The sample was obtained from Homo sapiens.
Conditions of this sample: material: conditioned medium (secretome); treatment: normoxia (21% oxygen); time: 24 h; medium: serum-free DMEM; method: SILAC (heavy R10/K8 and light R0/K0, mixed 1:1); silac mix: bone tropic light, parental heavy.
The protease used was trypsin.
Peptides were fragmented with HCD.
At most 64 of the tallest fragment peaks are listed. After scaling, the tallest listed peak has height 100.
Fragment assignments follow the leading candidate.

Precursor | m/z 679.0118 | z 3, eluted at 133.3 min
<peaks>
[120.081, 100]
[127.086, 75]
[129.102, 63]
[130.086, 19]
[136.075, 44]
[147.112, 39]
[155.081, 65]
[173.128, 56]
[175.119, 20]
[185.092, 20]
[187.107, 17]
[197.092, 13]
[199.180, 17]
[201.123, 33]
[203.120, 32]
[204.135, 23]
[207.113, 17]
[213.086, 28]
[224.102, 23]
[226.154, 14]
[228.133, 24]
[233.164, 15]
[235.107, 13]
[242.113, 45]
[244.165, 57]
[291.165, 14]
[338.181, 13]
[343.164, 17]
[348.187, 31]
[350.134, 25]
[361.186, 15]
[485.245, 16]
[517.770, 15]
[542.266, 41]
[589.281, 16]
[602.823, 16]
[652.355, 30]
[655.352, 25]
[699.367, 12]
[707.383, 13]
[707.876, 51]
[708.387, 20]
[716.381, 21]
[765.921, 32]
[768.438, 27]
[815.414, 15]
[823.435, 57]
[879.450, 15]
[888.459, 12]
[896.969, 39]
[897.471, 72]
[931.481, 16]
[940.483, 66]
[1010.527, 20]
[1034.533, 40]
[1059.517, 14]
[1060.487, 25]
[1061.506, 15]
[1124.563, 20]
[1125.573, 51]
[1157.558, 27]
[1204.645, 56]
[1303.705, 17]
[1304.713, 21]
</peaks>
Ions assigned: 147.11 y(1) +K | 204.14 y(2) +G | 291.17 y(3) +S | 348.19 y(4) +G | 485.25 y(5) +H | 542.27 y(6) +G | 655.35 y(7) +L | 768.44 y(8) +L | 897.47 y(9) +E | 1034.53 y(10) +H | 517.77 y(10) 2+ | 1204.65 y(12) +GL | 602.82 y(12) 2+ | 1303.71 y(13) +V | 652.36 y(13) 2+ | 716.38 y(14) 2+ +Q | 765.92 y(15) 2+ +V | 823.44 y(16) 2+ +D | 896.97 y(17) 2+ +F | 940.48 y(18) 2+ +S | 155.08 b(2) +GP | 242.11 b(3) +S | 129.10 y(1)-H2O | 130.09 y(1)-NH3 | 187.11 y(2)-NH3 | 707.38 y(14)-H2O 2+ | 707.88 y(14)-NH3 2+ | 888.46 y(17)-NH3 2+ | 931.48 y(18)-H2O 2+ | 224.10 b(3)-H2O | 127.09 a(2) | 185.09 int. PS | 207.11 int. SF-CO | 228.13 int. VQ | 235.11 int. SF | 350.13 int. SFD | 120.08 imm F | 1304.71 y(13) isotope
Proposed peptide: GPSFDVQVGLHELLGHGSGK isolated at M+1 90%
Mods: none
Formula: C90H140N26O28
Theoretical neutral mass: 2033.0330 Da
Matched intensity: 68%
Organism: Homo sapiens
Observed mass: 2034.014 Da (M+1 peak)